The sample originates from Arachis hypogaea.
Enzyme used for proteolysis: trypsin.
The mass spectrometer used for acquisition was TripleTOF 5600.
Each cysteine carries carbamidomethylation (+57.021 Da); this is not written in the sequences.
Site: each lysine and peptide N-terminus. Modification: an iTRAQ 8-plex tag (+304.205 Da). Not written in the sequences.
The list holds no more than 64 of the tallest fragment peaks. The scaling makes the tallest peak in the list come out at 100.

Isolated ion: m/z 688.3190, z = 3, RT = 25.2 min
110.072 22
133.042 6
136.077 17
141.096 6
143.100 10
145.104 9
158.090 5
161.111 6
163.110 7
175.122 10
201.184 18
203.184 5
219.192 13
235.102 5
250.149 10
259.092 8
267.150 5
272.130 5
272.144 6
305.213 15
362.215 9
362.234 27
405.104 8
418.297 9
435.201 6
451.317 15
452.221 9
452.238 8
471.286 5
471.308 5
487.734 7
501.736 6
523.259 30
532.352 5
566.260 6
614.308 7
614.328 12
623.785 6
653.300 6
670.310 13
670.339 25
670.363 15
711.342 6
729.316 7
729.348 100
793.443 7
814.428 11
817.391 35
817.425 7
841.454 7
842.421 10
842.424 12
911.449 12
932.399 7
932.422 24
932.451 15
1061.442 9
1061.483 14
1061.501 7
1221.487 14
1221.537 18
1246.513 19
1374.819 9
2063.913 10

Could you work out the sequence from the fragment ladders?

Since the precursor at m/z 688.3190 has charge 3+, its neutral mass is 2061.935 Da.

In the y series, reading runs from the C-terminus and begins at water plus a proton (19.018):
y1 175.122: +156.104 = R
y3 452.221: +277.099 = a gap that could be N + Y
y4 523.259: +71.038 = A
y5 670.339: +147.080 = F
y6 817.391: +147.052 = F
y7 932.422: +115.031 = D
y8 1061.483: +129.061 = E
Intact peptide (MH+) less the final y ion: 1001.46 = an unassigned stretch

Stepping through the b ions from the N-terminus, beginning from a proton (1.007):
b1 362.234: +361.227 = G with the terminal +304.21
b3 614.328: +252.094 = a gap that could be D + H
b4 729.348: +115.020 = D
b5 842.424: +113.076 = L/I
b? 1246.513: +404.089 = an unassigned stretch

From b 842.424, y 1061.483 and the neutral mass: 160.04 = C(+57.02)

These steps get as far as G[252.094 Da]DLCEDFFA[277.099 Da]R, leaving the gaps open. Any L could be I.

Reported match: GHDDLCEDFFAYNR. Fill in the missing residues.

Gap 252.094 -> HD (252.086)
Gap 277.099 -> YN (277.106)
Its calculated mass is 2061.916 Da, and the precursor gives 2061.935.

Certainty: 99%
Fragment ions: 110.072 [immonium H], 133.042 [immonium C(cam)], 136.077 [immonium Y], 158.090 [y_1-NH3], 175.122 [y_1], 250.149 [b_2++], 305.213 [whole tag], 362.234 [b_1], 405.104 [CED internal], 435.201 [y_3-NH3], 452.221 [y_3], 501.736 [b_6++], 523.259 [y_4], 566.260 [b_7++], 614.328 [b_3], 653.300 [y_5-NH3], 670.339 [y_5], 711.342 [b_4-H2O], 729.348 [b_4], 817.391 [y_6], 842.424 [b_5], 932.422 [y_7], 1061.483 [y_8], 1221.487 [y_9], 1246.513 [b_8]